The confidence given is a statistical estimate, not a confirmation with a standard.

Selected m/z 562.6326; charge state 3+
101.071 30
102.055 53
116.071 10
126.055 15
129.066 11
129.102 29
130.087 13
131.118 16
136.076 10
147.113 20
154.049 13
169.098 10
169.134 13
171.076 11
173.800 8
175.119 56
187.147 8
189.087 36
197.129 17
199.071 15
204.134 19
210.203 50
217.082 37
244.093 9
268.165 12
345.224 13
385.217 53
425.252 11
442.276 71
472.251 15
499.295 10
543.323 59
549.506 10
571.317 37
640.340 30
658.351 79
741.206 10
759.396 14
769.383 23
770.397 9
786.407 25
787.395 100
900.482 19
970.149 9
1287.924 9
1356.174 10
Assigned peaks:
mz,ion
175.119,y1
345.224,y3
442.276,y4
543.323,y5
786.407,y7
385.217,b3
472.251,b4
571.317,b5
658.351,b6
787.395,b7
900.482,b8
425.252,y4-NH3
640.340,b6-H2O
769.383,b7-H2O
759.396,a7
169.098,int(PA)
189.087,int(SE-CO)
199.071,int(SE-H2O)
217.082,int(SE)
244.093,int(QD)
268.165,int(PAV)
101.071,immonium Q
102.055,immonium E
Interpretation: RIN[+0.9840]SVSELQDTPAVR
How sure: 98%
Alternatives: nothing close
Mods: deamidation on N3
Theoretical neutral mass: 1684.8744 Da
Cleavages seen: 10 of 14
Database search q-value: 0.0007
From protein: Large ribosomal subunit protein uL30 (rpmD, Q0K637)
Organism: Cupriavidus necator
Observed mass: 1684.876 Da
Residues the ladder does not order: R1-N3, Q9-D10, A13-V14

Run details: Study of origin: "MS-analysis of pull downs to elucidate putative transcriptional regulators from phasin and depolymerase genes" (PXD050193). The material is from Cupriavidus necator H16. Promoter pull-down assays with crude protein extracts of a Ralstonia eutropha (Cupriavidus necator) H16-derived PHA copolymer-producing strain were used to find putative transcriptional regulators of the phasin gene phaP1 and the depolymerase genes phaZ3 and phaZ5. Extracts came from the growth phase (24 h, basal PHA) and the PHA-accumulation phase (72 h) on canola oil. Sample conditions: strain: Re2058/pCB113 (derived from H16); material: promoter pull-down eluate from crude protein extract; medium: mineral salts medium with canola oil and urea; treatment: promoter DNA pull-down. The digesting enzyme was trypsin. The spectra were recorded on Q Exactive HF. Processing: isotope clusters collapsed and converted to charge 1; other peaks left as measured.